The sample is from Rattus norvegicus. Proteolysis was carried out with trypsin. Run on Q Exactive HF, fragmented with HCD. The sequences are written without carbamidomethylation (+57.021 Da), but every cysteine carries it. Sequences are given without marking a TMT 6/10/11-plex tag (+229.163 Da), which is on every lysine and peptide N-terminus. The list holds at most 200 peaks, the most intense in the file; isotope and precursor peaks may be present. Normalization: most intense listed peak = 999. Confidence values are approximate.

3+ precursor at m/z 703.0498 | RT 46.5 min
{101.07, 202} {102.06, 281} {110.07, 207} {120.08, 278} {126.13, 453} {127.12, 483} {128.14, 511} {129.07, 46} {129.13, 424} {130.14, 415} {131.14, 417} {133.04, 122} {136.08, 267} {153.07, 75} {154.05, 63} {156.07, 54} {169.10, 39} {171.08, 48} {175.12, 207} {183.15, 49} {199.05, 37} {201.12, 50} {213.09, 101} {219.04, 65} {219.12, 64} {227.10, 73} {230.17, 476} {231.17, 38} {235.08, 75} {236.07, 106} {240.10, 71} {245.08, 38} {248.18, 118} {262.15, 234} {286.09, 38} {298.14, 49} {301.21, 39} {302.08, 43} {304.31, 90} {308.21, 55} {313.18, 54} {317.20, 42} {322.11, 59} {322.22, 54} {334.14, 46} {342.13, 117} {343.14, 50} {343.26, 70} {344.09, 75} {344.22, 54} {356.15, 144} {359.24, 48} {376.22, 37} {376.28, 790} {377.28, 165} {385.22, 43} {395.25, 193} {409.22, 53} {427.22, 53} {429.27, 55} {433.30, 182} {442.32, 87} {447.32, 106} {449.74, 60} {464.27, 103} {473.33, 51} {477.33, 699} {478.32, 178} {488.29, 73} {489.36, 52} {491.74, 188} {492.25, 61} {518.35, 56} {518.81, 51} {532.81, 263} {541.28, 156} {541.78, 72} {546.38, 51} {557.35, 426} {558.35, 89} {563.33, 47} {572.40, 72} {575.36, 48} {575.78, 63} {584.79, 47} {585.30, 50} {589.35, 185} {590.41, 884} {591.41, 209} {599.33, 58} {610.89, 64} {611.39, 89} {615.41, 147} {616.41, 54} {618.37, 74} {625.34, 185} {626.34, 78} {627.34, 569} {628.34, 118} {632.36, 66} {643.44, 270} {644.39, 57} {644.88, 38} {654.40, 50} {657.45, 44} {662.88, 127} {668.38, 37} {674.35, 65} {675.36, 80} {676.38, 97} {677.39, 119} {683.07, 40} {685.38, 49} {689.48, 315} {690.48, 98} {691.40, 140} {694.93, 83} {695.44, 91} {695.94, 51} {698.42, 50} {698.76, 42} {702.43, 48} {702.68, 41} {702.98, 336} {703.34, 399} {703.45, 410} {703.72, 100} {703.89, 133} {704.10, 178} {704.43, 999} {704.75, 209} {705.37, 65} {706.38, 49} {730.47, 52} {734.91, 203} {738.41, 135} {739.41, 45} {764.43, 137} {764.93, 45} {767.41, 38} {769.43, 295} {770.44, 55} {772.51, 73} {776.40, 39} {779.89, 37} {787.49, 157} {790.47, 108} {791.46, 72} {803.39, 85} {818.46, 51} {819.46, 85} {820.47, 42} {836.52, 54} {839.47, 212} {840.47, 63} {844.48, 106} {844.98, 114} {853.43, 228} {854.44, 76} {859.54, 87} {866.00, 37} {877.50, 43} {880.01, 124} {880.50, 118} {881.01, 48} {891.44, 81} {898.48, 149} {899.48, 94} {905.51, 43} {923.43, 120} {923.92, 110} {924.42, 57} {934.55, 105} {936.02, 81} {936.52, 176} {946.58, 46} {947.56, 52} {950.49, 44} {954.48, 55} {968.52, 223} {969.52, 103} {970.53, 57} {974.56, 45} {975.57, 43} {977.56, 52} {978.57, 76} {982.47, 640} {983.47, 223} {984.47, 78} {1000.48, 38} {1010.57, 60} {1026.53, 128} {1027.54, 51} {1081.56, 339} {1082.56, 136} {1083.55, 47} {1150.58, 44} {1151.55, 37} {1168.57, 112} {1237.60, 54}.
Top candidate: IVDPDEQLETLHEALR
Confidence: high
Also possible: none
Mods: only the fixed ones; Molecular formula: C89[13C]4H152N23[15N]O31; Calculated mass: 2106.1160 Da; Explained intensity: 25%
Identified fragments: 175.12 (y1 +R), 359.24 (y3 +AL), 488.29 (y4 +E), 625.34 (y5 +H), 313.18 (y5²⁺), 839.47 (y7 +TL), 968.52 (y8 +E), 343.26 (b1 +I), 442.32 (b2 +V), 557.35 (b3 +D), 654.40 (b4 +P), 769.43 (b5 +D), 898.48 (b6 +E), 1026.53 (b7 +Q), 101.07 (imm. Q), 102.06 (imm. E), 110.07 (imm. H), 230.17 (intact tag), 126.13 (reporter ion), 127.12 (reporter ion), 128.14 (reporter ion), 129.13 (reporter ion), 130.14 (reporter ion), 131.14 (reporter ion), 231.17 (intact tag isotope), 558.35 (b3 isotope), 626.34 (y5 isotope), 840.47 (y7 isotope), 899.48 (b6 isotope), 969.52 (y8 isotope), 970.53 (y8 2nd isotope), 1027.54 (b7 isotope)